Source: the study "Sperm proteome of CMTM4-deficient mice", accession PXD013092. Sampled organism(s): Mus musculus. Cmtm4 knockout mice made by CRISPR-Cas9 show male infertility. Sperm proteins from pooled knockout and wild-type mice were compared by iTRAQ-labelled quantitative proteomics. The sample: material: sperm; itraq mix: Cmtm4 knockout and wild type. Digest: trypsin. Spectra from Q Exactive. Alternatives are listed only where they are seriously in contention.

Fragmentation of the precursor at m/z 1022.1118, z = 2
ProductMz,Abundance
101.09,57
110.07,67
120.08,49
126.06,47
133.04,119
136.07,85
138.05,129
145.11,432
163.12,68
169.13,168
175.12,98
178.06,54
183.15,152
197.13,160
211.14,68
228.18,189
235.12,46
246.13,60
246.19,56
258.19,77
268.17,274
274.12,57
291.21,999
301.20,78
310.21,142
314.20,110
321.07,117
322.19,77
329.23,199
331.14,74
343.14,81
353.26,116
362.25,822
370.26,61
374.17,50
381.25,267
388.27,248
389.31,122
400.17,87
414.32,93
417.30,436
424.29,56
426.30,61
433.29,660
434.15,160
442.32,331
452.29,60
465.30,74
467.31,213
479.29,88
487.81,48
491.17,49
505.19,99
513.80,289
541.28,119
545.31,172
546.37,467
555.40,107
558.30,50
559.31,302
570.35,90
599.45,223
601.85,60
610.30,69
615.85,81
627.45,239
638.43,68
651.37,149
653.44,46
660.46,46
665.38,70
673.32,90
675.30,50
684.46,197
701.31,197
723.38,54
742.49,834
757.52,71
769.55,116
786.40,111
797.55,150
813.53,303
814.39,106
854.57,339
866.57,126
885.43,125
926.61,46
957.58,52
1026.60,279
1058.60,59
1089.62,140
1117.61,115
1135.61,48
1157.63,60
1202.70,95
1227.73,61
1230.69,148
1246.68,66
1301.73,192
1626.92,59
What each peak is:
* 291.21 = y_1 +K[+144.1021]
* 362.25 = y_2 +A
* 433.29 = y_3 +A
* 546.37 = y_4 +L
* 742.49 = y_6 +PV
* 813.53 = y_7 +A
* 926.61 = y_8 +I
* 1246.68 = y_10 +C[+57.0215]C[+57.0215]
* 1626.92 = y_14
* 417.30 = b_1 +[+144.1021]-K[+144.1021]
* 627.45 = b_3 +PI
* 684.46 = b_4 +G
* 797.55 = b_5 +L
* 957.58 = b_6 +C[+57.0215]
* 1117.61 = b_7 +C[+57.0215]
* 559.31 = b_7++
* 1230.69 = b_8 +I
* 615.85 = b_8++
* 1301.73 = b_9 +A
* 651.37 = b_9++
* 389.31 = a_1
* 599.45 = a_3
* 769.55 = a_5
* 1089.62 = a_7
* 1202.70 = a_8
* 169.13 = internal-PV-CO
* 183.15 = internal-PI-CO
* 197.13 = internal-PV
* 211.14 = internal-PI
* 246.13 = internal-LC[+57.0215]-CO
* 268.17 = internal-PIG
* 274.12 = internal-LC[+57.0215]
* 310.21 = internal-PVL
* 321.07 = internal-C[+57.0215]C[+57.0215]
* 331.14 = internal-GLC[+57.0215]
* 381.25 = internal-PIGL
* 434.15 = internal-LC[+57.0215]C[+57.0215]
* 452.29 = internal-PVLAA
* 491.17 = internal-GLC[+57.0215]C[+57.0215]
* 505.19 = internal-C[+57.0215]C[+57.0215]IA
* 541.28 = internal-PIGLC[+57.0215]
* 701.31 = internal-PIGLC[+57.0215]C[+57.0215]
* 133.04 = immonium C(cam)
* 145.11 = cleaved tag
Matches:
  [+144.1021]-K[+144.1021]PIGLC[+57.0215]C[+57.0215]IAPVLAAK[+144.1021] | near certain
Modifications: an iTRAQ 4-plex tag on the N-terminus, an iTRAQ 4-plex tag on K1, carbamidomethylation on C6, carbamidomethylation on C7 and an iTRAQ 4-plex tag on K15
Chemical formula: C84[13C]9H163N22[15N]3O21S2
Monoisotopic mass: 2042.2110 Da
Error: -0.9 ppm
Share of listed intensity explained: 63%
Backbone bonds with an ion: 12 of 14
Protein's organism: Mus musculus
Neutral mass: 2042.209 Da
Order not fixed by the main ion series: P2-I3, P10-V11